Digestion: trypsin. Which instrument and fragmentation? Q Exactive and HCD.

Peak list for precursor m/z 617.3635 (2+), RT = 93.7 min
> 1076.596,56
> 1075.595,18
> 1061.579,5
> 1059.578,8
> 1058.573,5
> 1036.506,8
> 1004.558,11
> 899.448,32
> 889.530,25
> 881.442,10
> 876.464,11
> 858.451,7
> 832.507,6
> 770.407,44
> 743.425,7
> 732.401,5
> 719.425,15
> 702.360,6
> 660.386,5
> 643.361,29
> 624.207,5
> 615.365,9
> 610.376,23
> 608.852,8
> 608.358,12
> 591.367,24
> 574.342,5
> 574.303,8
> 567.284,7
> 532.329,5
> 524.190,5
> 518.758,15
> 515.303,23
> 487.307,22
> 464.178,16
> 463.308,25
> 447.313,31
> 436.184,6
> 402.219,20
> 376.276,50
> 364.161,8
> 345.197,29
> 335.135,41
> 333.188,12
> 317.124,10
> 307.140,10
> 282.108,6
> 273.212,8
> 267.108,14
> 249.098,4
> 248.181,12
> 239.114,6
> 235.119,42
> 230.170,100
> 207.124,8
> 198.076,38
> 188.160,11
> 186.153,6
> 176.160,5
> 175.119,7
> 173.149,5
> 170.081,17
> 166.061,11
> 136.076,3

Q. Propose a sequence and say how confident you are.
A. {"[TMT6plex]-DGLQQSK[TMT6plex]": 0.99}

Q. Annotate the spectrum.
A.
230.17	intact tag
345.20	b1
376.28	y1
402.22	b2
463.31	y2
487.31	a3
515.30	b3
574.34	y3-NH3
591.37	y3
608.36	parent-H2O²⁺
608.85	parent-NH3²⁺
615.37	a4
643.36	b4
719.43	y4
832.51	y5
858.45	b6
889.53	y6

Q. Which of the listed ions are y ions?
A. y1, y2, y3, y4, y5 and y6.

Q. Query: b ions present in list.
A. b1, b2, b3, b4 and b6.

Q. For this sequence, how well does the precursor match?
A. Calculated m/z 617.3638 implies an error of -0.5 ppm.

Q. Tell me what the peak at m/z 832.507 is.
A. The signal at m/z 832.507 is annotated y5: the last 5 residues (LQQSK), charge 1+.